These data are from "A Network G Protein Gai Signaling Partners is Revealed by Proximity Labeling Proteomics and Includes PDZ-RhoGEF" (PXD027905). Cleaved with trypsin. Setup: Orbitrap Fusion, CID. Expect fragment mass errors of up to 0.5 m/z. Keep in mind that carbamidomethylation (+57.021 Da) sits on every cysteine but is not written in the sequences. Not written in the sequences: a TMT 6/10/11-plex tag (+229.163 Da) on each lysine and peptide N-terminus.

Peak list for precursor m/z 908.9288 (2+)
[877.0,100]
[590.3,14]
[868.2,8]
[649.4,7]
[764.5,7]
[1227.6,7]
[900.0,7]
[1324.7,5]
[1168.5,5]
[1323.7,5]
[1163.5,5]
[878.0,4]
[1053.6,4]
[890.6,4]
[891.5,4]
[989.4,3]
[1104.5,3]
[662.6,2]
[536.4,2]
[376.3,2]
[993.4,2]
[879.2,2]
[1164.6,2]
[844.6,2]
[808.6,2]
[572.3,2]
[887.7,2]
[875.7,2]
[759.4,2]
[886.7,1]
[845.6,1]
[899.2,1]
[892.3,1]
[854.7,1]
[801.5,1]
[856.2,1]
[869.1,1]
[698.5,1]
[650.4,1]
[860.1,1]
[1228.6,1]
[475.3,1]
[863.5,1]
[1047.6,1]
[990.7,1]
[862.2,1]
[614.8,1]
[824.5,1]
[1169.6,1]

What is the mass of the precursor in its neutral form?
1815.843 Da, which is the difference m/z − 1.00728 multiplied by 2.

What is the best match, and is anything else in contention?
SSADSNM(ox)DDICK
Estimated confidence: almost certain, 98%

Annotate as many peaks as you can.
b4+: 590.3
y3+: 649.4
y4+: 764.5
y8+: 1227.6
precursor-H2O++: 900.0
y9-H2O+: 1324.7
b9+: 1168.5
b8+: 1053.6
y2+: 536.4
y3+ 13C: 650.4
y8+ 13C: 1228.6
b9+ 13C: 1169.6

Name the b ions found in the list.
b4, b8 and b9.

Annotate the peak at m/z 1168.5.
The peak at m/z 1168.5 is the ion b9+, which here means the first 9 residues (SSADSNMDD), charge 1+.